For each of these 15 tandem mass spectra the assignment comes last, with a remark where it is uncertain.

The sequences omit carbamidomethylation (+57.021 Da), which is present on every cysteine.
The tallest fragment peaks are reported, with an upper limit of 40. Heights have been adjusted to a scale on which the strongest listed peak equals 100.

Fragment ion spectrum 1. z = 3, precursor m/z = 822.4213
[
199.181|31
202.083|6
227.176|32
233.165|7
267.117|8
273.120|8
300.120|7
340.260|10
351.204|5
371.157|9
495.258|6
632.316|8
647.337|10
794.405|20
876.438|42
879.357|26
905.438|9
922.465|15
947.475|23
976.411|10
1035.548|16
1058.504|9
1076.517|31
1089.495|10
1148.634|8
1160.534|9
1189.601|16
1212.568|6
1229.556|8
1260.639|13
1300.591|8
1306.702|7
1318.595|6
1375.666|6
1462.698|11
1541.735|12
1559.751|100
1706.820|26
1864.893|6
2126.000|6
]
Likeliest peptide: LILFNSAFPSDAIEAPFHFSNK
Estimated confidence: 0.99
Protein's organism: Saccharomyces cerevisiae
Peak labels: [(199.181, "a2"), (202.083, "internal NS"), (227.176, "b2"), (273.120, "internal NSA"), (300.120, "internal PSD"), (340.260, "b3"), (371.157, "internal PSDA"), (495.258, "y4"), (632.316, "y5"), (876.438, "y7"), (947.475, "y8"), (1058.504, "y9-H2O"), (1076.517, "y9"), (1189.601, "y10"), (1260.639, "y11"), (1375.666, "y12"), (1462.698, "y13"), (1541.735, "y14-H2O"), (1559.751, "y14"), (1706.820, "y15"), (1864.893, "y17"), (2126.000, "y19")]

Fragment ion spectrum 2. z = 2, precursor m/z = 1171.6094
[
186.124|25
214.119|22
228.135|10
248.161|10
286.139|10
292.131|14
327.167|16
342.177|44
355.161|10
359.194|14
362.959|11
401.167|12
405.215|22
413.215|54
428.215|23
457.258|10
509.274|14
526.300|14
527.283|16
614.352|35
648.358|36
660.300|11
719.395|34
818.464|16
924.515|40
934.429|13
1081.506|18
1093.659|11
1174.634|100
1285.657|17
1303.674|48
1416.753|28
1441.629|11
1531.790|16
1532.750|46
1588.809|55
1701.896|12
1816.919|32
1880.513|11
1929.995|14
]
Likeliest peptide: NVQAIDLGDIEPTSAVATGIETK
Estimated confidence: 0.99
Protein's organism: Saccharomyces cerevisiae
Peak labels: [(186.124, "a2"), (214.119, "b2"), (228.135, "internal VQ"), (248.161, "y2"), (286.139, "internal DLG"), (342.177, "b3"), (359.194, "y3-H2O"), (401.167, "internal DLGD"), (413.215, "b4"), (428.215, "internal QAID"), (509.274, "b5-NH3"), (526.300, "b5"), (527.283, "internal PTSAVA"), (648.358, "y6"), (719.395, "y7"), (818.464, "y8"), (1174.634, "y12"), (1285.657, "y13-H2O"), (1303.674, "y13"), (1416.753, "y14"), (1531.790, "y15"), (1588.809, "y16"), (1701.896, "y17"), (1816.919, "y18"), (1929.995, "y19")]

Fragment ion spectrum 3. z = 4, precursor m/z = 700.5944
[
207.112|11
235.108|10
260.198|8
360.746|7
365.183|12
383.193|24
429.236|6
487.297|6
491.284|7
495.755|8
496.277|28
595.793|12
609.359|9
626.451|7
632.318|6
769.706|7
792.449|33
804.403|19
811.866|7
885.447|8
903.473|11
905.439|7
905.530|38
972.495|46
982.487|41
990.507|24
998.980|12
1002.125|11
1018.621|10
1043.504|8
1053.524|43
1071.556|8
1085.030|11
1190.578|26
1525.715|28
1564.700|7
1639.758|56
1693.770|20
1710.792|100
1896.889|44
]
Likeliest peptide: FSLFHTAVSVANGFMHAGTTDNSFIK
Estimated confidence: 0.90
Protein's organism: Saccharomyces cerevisiae
Peak labels: [(207.112, "a2"), (235.108, "b2"), (260.198, "y2"), (495.755, "b9++"), (595.793, "y11++"), (632.318, "b5"), (804.403, "b7"), (811.866, "y15-NH3++"), (903.473, "b8"), (905.439, "y17++"), (972.495, "b9-H2O"), (982.487, "y9"), (990.507, "b9"), (1053.524, "y10"), (1071.556, "b10-H2O"), (1190.578, "y11"), (1525.715, "y14"), (1639.758, "y15"), (1693.770, "y16-NH3"), (1710.792, "y16"), (1896.889, "y18")]

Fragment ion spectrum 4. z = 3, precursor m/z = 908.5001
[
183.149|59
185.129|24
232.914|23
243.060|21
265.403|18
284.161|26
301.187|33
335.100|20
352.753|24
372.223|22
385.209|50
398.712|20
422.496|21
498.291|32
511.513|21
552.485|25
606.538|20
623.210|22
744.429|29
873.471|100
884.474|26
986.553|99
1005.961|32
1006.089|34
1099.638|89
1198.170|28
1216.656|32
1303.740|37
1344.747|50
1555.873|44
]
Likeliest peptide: IAAEILSADVWPISSALIENEGLLAK
Estimated confidence: 0.90
Protein's organism: Saccharomyces cerevisiae
Peak labels: [(185.129, "b2"), (385.209, "b4"), (498.291, "b5"), (744.429, "y7"), (873.471, "y8"), (884.474, "b9"), (986.553, "y9"), (1099.638, "y10"), (1344.747, "y13")]

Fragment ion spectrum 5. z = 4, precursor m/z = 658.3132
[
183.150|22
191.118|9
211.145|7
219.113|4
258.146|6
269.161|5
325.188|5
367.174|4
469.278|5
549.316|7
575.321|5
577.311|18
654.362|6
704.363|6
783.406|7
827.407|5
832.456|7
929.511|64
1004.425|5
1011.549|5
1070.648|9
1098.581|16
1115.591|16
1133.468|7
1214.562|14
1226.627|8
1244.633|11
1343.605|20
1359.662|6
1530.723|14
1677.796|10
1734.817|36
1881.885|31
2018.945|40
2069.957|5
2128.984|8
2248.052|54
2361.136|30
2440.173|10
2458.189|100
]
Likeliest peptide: GDPITQHFGFGNDEWPKEWLEK
Estimated confidence: 0.99
Protein's organism: Saccharomyces cerevisiae
Peak labels: [(183.150, "internal PI-CO"), (211.145, "internal PI"), (258.146, "y2-H2O"), (367.174, "internal TQH"), (575.321, "y4"), (577.311, "internal PITQH"), (654.362, "internal PKEWL"), (704.363, "y5"), (783.406, "internal PKEWLE"), (832.456, "y6"), (929.511, "y7"), (1115.591, "y8"), (1226.627, "y9-H2O"), (1244.633, "y9"), (1359.662, "y10"), (1530.723, "y12"), (1677.796, "y13"), (1734.817, "y14"), (1881.885, "y15"), (2018.945, "y16"), (2128.984, "y17-H2O"), (2248.052, "y18"), (2361.136, "y19"), (2440.173, "y20-H2O"), (2458.189, "y20")]

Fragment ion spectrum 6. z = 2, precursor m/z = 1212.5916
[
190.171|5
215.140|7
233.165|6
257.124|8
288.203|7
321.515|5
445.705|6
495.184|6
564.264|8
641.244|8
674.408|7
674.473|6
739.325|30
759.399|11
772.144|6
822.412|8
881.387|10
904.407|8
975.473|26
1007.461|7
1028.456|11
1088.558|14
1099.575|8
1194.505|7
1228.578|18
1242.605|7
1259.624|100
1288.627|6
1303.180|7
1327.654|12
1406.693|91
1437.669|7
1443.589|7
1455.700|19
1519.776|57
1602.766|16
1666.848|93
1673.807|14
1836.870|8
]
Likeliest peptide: LFAANAYAFGAVSLFTSEENSSK
Estimated confidence: 0.90
Protein's organism: Saccharomyces cerevisiae
Peak labels: [(233.165, "a2"), (564.264, "y5"), (822.412, "b8"), (881.387, "y8"), (1028.456, "y9"), (1228.578, "y11"), (1455.700, "y14"), (1602.766, "y15"), (1673.807, "y16"), (1836.870, "y17")]

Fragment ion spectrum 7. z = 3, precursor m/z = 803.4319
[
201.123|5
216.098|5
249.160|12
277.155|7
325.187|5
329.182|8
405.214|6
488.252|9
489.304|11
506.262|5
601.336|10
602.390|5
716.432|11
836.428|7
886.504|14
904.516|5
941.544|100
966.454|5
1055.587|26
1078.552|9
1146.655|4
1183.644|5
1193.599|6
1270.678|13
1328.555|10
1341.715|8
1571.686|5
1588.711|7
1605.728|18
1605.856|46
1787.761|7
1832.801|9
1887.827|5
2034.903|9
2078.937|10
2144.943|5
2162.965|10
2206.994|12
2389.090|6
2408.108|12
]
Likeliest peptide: YLQTIITAYASQNPQNLSAALK
Estimated confidence: 0.99
Protein's organism: Saccharomyces cerevisiae
Peak labels: [(201.123, "internal LS"), (216.098, "internal SQ"), (249.160, "a2"), (277.155, "b2"), (405.214, "b3"), (488.252, "b4-H2O"), (489.304, "y5"), (506.262, "b4"), (601.336, "b5-H2O"), (602.390, "y6"), (716.432, "y7"), (886.504, "b8-H2O"), (904.516, "b8"), (941.544, "y9"), (1055.587, "y10"), (1183.644, "y11"), (1270.678, "y12"), (1341.715, "y13")]

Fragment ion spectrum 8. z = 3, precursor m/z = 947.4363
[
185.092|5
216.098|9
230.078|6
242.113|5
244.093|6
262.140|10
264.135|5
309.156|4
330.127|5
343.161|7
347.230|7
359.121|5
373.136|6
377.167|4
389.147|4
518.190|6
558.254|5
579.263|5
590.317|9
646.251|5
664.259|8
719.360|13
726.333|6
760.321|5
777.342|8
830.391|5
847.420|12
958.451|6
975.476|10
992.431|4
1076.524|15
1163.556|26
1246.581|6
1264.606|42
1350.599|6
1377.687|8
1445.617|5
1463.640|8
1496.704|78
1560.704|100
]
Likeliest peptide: QYNEEISQLNDEITSTQQENESIK
Estimated confidence: 0.99
Protein's organism: Saccharomyces cerevisiae
Peak labels: [(216.098, "internal SQ"), (230.078, "internal ND"), (244.093, "internal NE"), (264.135, "a2"), (343.161, "internal LND"), (347.230, "y3"), (359.121, "internal NDE"), (373.136, "internal NEE"), (389.147, "b3-NH3"), (518.190, "b4-NH3"), (590.317, "y5"), (646.251, "b5-H2O"), (664.259, "b5"), (719.360, "y6"), (760.321, "b6-NH3"), (777.342, "b6"), (830.391, "y7-NH3"), (847.420, "y7"), (958.451, "y8-NH3"), (975.476, "y8"), (992.431, "b8"), (1076.524, "y9"), (1163.556, "y10"), (1264.606, "y11"), (1377.687, "y12"), (1445.617, "b12-H2O"), (1463.640, "b12")]

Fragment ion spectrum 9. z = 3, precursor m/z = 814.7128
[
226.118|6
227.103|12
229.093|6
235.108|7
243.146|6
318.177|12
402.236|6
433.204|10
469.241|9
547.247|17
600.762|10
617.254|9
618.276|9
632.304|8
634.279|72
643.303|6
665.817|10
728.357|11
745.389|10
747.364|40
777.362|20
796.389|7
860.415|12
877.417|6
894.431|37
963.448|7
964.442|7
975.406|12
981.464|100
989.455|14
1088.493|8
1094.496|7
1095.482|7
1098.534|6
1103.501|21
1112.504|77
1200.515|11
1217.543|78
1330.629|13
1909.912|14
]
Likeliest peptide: KNPEYLDENNLMSFLSNDNGK
Estimated confidence: 0.99
Protein's organism: Saccharomyces cerevisiae
Peak labels: [(226.118, "b2-NH3"), (227.103, "internal PE"), (229.093, "internal NN"), (235.108, "internal SF"), (243.146, "b2"), (318.177, "y3"), (433.204, "y4"), (469.241, "b4"), (547.247, "y5"), (600.762, "b10-NH3++"), (617.254, "y6-NH3"), (618.276, "internal PEYLD"), (632.304, "b5"), (634.279, "y6"), (665.817, "b11++"), (728.357, "b6-NH3"), (745.389, "b6"), (747.364, "y7"), (860.415, "b7"), (894.431, "y8"), (963.448, "y9-H2O"), (964.442, "y9-NH3"), (981.464, "y9"), (989.455, "b8"), (1094.496, "y10-H2O"), (1095.482, "y10-NH3"), (1103.501, "b9"), (1112.504, "y10"), (1200.515, "b10-NH3"), (1217.543, "b10"), (1330.629, "b11")]

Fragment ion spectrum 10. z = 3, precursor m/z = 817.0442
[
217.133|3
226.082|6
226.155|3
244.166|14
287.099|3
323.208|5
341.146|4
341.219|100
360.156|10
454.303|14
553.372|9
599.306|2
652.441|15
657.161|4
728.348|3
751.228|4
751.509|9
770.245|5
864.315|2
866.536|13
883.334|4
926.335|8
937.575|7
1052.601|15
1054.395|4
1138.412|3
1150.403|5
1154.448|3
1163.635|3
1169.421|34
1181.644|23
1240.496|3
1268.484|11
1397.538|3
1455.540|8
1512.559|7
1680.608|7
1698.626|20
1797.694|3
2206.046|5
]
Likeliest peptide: TPDSSPPFASTKNVGMSNEEPEK
Estimated confidence: 0.50
Lower-ranked matches: TPDSSPPFASTKNVGMSNEEEPK, probability 0.10; anything else, probability 0.40
Peak labels (first sequence): no assignments

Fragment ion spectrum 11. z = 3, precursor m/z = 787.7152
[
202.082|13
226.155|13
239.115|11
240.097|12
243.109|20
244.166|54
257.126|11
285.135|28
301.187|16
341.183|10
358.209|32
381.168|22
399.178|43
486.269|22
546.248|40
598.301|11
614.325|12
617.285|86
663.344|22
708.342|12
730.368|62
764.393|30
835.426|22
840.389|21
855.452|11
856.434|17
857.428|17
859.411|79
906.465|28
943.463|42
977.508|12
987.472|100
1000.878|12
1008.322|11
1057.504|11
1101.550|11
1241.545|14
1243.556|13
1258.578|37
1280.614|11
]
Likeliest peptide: FHPLETDLQSDTAAATSTAAASR
Estimated confidence: 0.90
Protein's organism: Saccharomyces cerevisiae
Peak labels: [(285.135, "b2"), (663.344, "y7"), (764.393, "y8"), (835.426, "y9"), (840.389, "b7"), (906.465, "y10"), (977.508, "y11"), (1280.614, "y14")]

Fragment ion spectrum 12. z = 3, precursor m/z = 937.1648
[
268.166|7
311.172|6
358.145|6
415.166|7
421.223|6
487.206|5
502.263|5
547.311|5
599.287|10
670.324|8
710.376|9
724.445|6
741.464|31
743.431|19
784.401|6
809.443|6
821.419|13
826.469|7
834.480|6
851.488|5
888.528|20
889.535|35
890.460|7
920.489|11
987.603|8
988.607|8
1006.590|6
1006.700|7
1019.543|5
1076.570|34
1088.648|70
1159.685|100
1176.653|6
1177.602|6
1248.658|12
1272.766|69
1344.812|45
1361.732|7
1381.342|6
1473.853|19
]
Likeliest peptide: QTVLFFQNTLQQIATSVM(+15.99)PVTADLK
Estimated confidence: 0.90
Protein's organism: Saccharomyces cerevisiae
Peak labels: [(311.172, "b3-H2O"), (547.311, "y5"), (743.431, "y7"), (809.443, "y15++"), (826.469, "y8-CH4SO"), (890.460, "y8"), (1076.570, "y10"), (1177.602, "y11"), (1248.658, "y12"), (1361.732, "y13")]

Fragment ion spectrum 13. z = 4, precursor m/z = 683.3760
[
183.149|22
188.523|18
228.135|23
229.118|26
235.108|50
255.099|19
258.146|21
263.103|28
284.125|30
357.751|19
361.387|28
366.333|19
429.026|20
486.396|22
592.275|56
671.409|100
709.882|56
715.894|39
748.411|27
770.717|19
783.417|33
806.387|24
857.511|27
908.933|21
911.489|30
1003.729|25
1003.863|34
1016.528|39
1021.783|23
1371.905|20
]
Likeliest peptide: ANHSKPIPPFLLDLDSQSVPDALKK
Estimated confidence: 0.60
Lower-ranked matches: anything else, probability 0.40
Peak labels: [(284.125, "internal PDA"), (671.409, "y6"), (715.894, "b13++"), (748.411, "b7"), (857.511, "y8")]

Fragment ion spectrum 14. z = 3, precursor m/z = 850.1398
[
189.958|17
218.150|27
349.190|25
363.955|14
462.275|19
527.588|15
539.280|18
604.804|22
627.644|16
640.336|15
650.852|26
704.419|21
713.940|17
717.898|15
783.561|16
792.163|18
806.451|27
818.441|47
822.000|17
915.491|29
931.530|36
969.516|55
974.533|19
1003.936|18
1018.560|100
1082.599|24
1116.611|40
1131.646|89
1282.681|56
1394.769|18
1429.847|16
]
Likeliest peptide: KFAINVATEAATTVLSIDQIIMAK
Estimated confidence: 0.90
Protein's organism: Saccharomyces cerevisiae
Peak labels: [(218.150, "y2"), (349.190, "y3"), (462.275, "y4"), (650.852, "b13-H2O++"), (818.441, "y7"), (931.530, "y8"), (974.533, "b9"), (1018.560, "y9"), (1116.611, "b11"), (1131.646, "y10")]

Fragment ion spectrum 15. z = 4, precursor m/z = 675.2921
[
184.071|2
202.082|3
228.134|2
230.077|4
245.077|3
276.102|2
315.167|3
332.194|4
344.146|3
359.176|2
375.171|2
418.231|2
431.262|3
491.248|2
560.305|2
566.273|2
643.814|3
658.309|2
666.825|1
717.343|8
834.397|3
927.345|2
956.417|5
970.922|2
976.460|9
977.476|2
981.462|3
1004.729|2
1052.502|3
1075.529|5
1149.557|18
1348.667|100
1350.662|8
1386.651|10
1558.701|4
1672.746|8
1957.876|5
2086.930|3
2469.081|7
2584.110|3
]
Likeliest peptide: NDASSHEGEVNGDSRPDDVPETNEK
Estimated confidence: 0.90
Protein's organism: Saccharomyces cerevisiae
Peak labels: [(202.082, "a2"), (230.077, "b2"), (359.176, "y6++"), (491.248, "y4"), (717.343, "y6"), (927.345, "b9"), (970.922, "y18-NH3++"), (1386.651, "y12"), (1558.701, "y14"), (1672.746, "y15"), (1957.876, "y18"), (2086.930, "y19"), (2469.081, "y23"), (2584.110, "y24")]

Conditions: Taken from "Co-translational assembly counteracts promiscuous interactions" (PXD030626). organism=Saccharomyces cerevisiae. Strep-Tactin affinity pull-down eluates reduced (TCEP), alkylated (IAA), S-trap tryptic digestion, OASIS desalting; nano-LC C18 (50 cm) 90 min gradient, data-dependent HCD on Orbitrap Fusion Lumos. Protein digestion was performed with trypsin. Acquired on Orbitrap Fusion Lumos. Note that fragments of known charge are reported as if singly charged.